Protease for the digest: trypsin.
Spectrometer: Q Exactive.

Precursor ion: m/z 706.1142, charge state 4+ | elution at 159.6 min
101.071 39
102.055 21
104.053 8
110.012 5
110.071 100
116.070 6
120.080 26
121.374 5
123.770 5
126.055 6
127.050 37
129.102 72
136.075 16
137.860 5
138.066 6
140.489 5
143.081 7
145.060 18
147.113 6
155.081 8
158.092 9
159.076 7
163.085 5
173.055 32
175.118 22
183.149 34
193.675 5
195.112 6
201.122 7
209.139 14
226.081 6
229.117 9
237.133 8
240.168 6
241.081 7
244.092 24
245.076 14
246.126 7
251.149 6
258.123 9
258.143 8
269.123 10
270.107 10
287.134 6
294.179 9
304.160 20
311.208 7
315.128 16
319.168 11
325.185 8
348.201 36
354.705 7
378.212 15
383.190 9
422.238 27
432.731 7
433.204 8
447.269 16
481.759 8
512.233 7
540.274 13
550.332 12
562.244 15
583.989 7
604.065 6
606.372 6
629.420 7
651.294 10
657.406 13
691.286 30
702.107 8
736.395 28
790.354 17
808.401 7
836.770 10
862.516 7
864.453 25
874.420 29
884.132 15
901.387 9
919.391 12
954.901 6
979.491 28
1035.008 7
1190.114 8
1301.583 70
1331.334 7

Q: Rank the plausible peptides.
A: GDAAKPPVQPIPLHVPGIDEVEEEER
P(correct): 99%

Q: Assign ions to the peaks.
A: 101.071: immonium Q, 102.055: immonium E, 110.071: immonium H, 143.081: int AA, 145.060: a2, 155.081: int PG, 158.092: y1-NH3, 173.055: b2, 175.118: y1, 195.112: int PP, 201.122: int ID-CO, 209.139: int HV-CO, 226.081: b3-H2O, 229.117: int ID, 237.133: int HV, 244.092: b3, 245.076: int DE, 251.149: int LH, 287.134: y2-NH3, 294.179: int PPV, 304.160: y2, 315.128: b4, 319.168: b7++, 325.185: int PVQ, 348.201: int PLH, 383.190: int PGID, 422.238: int PPVQ, 432.731: b9++, 433.204: y3, 447.269: int PLHV, 512.233: int PGIDE, 540.274: b6, 562.244: y4, 651.294: y11++, 657.406: int PIPLHV, 691.286: y5, 736.395: b8, 790.354: y6, 864.453: b9, 874.420: y15++, 901.387: y7-H2O, 919.391: y7, 979.491: y17++, 1035.008: y18-NH3++, 1190.114: y21++, 1301.583: y11

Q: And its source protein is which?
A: Bm4284, isoform b (bma-tnt-2.1, A0A0H5S7W2), residues 371 to 396; the same sequence is also encoded elsewhere (other genes: 1).

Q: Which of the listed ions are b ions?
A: b2, b3, b4, b6, b7, b8 and b9.

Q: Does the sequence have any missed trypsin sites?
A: No missed sites.

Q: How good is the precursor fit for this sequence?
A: The calculated m/z is 706.1146, so the error is -0.6 ppm.